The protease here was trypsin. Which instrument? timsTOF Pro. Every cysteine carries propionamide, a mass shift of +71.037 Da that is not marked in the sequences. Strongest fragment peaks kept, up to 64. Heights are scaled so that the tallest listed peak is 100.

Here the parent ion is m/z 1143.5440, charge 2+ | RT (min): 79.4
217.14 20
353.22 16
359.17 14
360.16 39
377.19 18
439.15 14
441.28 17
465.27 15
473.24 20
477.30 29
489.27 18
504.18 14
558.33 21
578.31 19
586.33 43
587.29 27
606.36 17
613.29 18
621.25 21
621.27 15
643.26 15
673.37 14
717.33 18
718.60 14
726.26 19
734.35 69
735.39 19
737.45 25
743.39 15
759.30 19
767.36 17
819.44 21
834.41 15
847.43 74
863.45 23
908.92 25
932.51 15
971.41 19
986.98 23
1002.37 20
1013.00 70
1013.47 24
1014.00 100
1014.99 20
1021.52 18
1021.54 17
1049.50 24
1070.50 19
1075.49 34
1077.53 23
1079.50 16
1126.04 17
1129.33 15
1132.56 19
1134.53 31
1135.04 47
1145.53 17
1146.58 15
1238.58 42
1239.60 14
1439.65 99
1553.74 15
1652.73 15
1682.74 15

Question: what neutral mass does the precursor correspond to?
2285.073 Da, found by subtracting 1.00728 from the m/z and multiplying the difference by 2.

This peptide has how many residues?
Length: 20 residues.

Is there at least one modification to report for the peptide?
Negative.

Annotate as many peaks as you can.
477.30: y4+
735.39: y6+ +EE
863.45: y7+ +Q
1021.52: y9+ +AS
1439.65: y13+
1013.00: y18++
359.17: b3+ +FNP
621.27: b5+ +FD
734.35: b6+ +L
847.43: b7+ +I
1049.50: b9+ +SD
1070.50: b19++
1132.56: y10-H2O+
717.33: b6-NH3+
819.44: a7+
1134.53: precursor-H2O++
1135.04: precursor-NH3++
360.16: int(PFD)
473.24: int(PFDL)
489.27: int(FDLI)
586.33: int(PFDLI)

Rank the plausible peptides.
#1 FNPFDLISDSEASQEETTKK - almost certain